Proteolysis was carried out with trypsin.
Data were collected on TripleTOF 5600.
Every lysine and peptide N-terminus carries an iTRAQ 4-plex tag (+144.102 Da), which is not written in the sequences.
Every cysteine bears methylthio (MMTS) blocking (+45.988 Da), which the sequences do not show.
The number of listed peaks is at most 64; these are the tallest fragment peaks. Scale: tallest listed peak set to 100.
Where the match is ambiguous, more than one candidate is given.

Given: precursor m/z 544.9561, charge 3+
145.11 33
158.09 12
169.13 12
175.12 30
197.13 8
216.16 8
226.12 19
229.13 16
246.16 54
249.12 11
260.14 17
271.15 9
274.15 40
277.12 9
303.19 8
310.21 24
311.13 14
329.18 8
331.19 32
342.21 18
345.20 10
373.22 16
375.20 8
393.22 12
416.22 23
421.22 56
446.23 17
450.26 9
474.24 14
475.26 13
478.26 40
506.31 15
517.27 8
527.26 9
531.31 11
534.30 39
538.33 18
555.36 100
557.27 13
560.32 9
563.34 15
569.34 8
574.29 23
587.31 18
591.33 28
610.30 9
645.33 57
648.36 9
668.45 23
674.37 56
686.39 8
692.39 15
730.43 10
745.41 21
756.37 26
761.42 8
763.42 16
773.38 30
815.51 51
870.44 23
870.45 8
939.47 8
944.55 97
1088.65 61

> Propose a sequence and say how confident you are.
WFLTAPQAQAEAR - confident, 99%

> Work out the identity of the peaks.
145.11 [cleaved tag] | 158.09 [y1-NH3] | 175.12 [y1] | 229.13 [y2-NH3] | 246.16 [y2] | 303.19 [a1] | 331.19 [b1] | 375.20 [y3] | 446.23 [y4] | 450.26 [a2] | 478.26 [b2] | 557.27 [y5-NH3] | 563.34 [a3] | 574.29 [y5] | 591.33 [b3] | 645.33 [y6] | 674.37 [b4-H2O] | 692.39 [b4] | 745.41 [b5-H2O] | 756.37 [y7-NH3] | 763.42 [b5] | 773.38 [y7] | 870.44 [y8]
Likely co-fragmented peptide: EFIPVLAR [z=2] - 421.22 [b2] | 534.30 [b3] | 555.36 [y5] | 730.43 [b5] | 815.51 [y7]